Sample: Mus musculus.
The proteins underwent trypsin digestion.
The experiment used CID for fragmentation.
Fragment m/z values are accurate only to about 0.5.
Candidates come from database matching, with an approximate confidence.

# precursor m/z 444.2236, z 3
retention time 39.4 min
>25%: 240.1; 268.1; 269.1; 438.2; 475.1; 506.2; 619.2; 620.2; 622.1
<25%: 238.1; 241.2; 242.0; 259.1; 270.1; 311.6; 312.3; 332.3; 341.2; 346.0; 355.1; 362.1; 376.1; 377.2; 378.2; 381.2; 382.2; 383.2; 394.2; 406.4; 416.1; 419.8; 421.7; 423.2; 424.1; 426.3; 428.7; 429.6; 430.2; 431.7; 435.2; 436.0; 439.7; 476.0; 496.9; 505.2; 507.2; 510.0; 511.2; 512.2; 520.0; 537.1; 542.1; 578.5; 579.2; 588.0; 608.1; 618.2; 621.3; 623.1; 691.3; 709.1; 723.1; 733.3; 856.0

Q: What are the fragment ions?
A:
y4++: 311.6
b4-H2O++: 346.0
b4++: 355.1
y5++: 362.1
b1+: 377.2
b1+ iso1: 378.2
b5++: 428.7
precursor-H2O+++: 438.2
y3+: 475.1
y3+ iso1: 476.0
b2+: 537.1
b3+: 608.1
y4+: 622.1
y4+ iso1: 623.1
b4+: 709.1
y5+: 723.1

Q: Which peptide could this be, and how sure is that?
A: [TMT6plex]-FC[Carbamidomethyl]ATFYHR
Chance of being right: 99%

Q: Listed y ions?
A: y3, y4 and y5.

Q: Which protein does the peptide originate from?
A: Protein dispatched homolog 2 (Disp2, Q8CIP5), residues 325 to 332; the same sequence is also encoded elsewhere (other genes: 1).